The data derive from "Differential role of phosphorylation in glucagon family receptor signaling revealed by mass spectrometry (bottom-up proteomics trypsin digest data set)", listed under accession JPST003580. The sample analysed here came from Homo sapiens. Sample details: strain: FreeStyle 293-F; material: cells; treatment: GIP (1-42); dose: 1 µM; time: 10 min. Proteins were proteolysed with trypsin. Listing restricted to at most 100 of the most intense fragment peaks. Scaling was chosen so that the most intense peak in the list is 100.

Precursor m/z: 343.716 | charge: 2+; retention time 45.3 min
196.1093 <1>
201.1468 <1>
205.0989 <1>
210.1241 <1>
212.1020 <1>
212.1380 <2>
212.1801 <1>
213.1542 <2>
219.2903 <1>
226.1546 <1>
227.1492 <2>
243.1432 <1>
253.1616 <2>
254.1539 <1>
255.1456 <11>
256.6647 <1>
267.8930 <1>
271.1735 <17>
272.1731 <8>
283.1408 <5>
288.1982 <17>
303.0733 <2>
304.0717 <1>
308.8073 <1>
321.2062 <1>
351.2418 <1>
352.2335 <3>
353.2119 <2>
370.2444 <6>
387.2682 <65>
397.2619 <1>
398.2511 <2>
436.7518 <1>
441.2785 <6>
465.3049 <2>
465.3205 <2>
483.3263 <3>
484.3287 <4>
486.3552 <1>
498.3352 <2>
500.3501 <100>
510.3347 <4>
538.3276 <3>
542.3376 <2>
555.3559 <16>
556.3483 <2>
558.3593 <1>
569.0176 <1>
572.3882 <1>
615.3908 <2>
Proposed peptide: KGGGVIR - more likely than not
Neutral mass: 685.417 Da
What each peak is: 243.1432 [b3], 256.6647 [b6 2+], 271.1735 [y2-NH3], 283.1408 [b4-NH3], 288.1982 [y2], 370.2444 [y3-NH3], 387.2682 [y3]